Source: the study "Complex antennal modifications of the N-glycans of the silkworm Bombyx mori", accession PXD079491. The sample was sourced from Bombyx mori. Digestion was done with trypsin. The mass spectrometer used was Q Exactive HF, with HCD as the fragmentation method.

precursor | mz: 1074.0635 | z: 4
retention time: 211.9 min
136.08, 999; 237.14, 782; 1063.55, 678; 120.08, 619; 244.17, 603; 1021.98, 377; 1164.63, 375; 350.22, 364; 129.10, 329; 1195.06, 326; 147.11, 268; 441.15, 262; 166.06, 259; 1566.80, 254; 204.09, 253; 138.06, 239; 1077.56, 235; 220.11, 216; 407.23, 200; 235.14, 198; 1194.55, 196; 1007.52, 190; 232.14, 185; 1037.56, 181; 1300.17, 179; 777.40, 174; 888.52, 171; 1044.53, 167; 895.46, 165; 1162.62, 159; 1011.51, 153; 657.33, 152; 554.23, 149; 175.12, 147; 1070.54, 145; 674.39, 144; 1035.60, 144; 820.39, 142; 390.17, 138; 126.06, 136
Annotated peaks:
  147.11 y1
  244.17 y2
  407.23 y3
  895.46 y7
  1063.55 y9
  1162.62 y10
  1300.17 y22²⁺
  237.14 b2
  350.22 b3
  777.40 b7
  1037.56 b9
  1011.51 b25³⁺
  1044.53 b26³⁺
  1077.56 b27³⁺
  129.10 y1-H2O
  390.17 PYE internal
  657.33 PAPYEV internal
  120.08 immonium F
  136.08 immonium Y
Putative peptide: VHLNQGQFLYAFYIAVIQRPDC(+57.02)H(+57.02)GFVVPAPYEVYPK 0.30; alternatively VHLNQGQFLYAFYIAVIQRPD(+57.02)C(+57.02)HGFVVPAPYEVYPK 0.05; alternatively anything else 0.65
The site of the modification is ambiguous.
Observed mass: 4292.225 Da